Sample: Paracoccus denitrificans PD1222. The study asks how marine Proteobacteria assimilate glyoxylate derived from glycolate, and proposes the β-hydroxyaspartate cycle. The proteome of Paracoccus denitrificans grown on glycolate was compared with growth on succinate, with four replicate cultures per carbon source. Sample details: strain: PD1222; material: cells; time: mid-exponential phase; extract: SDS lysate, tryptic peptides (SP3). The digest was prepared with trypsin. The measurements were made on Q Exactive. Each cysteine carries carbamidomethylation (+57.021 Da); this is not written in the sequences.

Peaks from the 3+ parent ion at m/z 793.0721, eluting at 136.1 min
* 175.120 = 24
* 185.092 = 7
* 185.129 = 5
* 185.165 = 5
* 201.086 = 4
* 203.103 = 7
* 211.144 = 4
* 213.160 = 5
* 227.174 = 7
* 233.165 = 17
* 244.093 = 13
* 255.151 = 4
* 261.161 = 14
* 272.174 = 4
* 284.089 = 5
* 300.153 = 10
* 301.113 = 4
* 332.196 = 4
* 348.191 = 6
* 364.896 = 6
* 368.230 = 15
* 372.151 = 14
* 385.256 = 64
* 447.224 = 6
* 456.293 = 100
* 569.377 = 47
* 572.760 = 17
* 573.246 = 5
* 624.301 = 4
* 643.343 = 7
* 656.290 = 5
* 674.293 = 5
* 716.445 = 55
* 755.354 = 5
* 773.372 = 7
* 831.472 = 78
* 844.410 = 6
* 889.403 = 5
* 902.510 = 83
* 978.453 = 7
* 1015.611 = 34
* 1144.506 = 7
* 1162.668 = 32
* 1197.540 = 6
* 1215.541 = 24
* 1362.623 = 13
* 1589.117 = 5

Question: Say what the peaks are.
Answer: [(175.120, "y1+"), (185.092, "b2-H2O+"), (185.129, "internal LA"), (201.086, "internal EA"), (203.103, "b2+"), (211.144, "internal PL"), (233.165, "internal FL-CO"), (244.093, "internal NE"), (261.161, "internal FL"), (300.153, "internal LAD"), (301.113, "internal GNE"), (332.196, "internal AFL"), (368.230, "y3-NH3+"), (372.151, "internal AGNE"), (385.256, "y3+"), (447.224, "internal FLAD"), (456.293, "y4+"), (569.377, "y5+"), (656.290, "b7-H2O+"), (674.293, "b7+"), (716.445, "y6+"), (755.354, "b8-H2O+"), (773.372, "b8+"), (831.472, "y7+"), (844.410, "b9+"), (902.510, "y8+"), (1015.611, "y9+"), (1144.506, "b12+"), (1162.668, "y10+"), (1197.540, "b13-H2O+"), (1215.541, "b13+"), (1362.623, "b14+")]

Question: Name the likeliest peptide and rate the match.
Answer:
#1 TTEGGLDVAGNEAFLADFIAPLR (confident)

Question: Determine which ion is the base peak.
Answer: At m/z 456.293 the ion is y4+, which denotes the last 4 residues (APLR), charge 1+.